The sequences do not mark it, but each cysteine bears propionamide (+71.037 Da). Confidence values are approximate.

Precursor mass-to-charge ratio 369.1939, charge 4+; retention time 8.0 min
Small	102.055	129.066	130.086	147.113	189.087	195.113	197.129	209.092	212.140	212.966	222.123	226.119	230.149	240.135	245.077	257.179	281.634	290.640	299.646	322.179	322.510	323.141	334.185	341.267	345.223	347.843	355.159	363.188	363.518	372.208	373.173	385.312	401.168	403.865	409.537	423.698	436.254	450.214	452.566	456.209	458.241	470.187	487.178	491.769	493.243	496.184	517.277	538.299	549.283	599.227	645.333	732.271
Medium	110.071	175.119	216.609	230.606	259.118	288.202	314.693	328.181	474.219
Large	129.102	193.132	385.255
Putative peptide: TKEDEKDDKPIR
How sure: 99%
Calculated mass: 1472.7471 Da; Precursor error: -0.4 ppm; Matched intensity: 44%; Cleavages seen: 10 of 11; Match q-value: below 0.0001; Protein: 26S proteasome regulatory subunit 7 (PSMC2, Q5E9F9); Position in protein: 12-23; Order taken from the database: E3-D4
Peak identities: 102.06 (E immonium), 175.12 (y1+), 193.13 (y3++), 212.14 (b2-H2O+), 230.15 (b2+), 257.18 (y4++), 288.20 (y2+), 314.69 (y5++), 334.19 (y8+++), 355.16 (KED-H2O internal), 372.21 (y6++), 373.17 (KED internal), 385.26 (y3+), 423.70 (b7++), 436.25 (y7++), 456.21 (b4-H2O+), 458.24 (y11+++), 474.22 (b4+), 491.77 (y8-H2O++), 549.28 (y9-H2O++)

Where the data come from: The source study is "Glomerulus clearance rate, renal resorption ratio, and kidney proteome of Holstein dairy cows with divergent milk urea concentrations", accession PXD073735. The sample comes from Bos taurus. Sample conditions: strain: German Holstein; material: kidney cortex and medulla; medium: total mixed ration, 15% crude protein. Enzyme: trypsin. The experiment used Q Exactive HF as its mass spectrometer.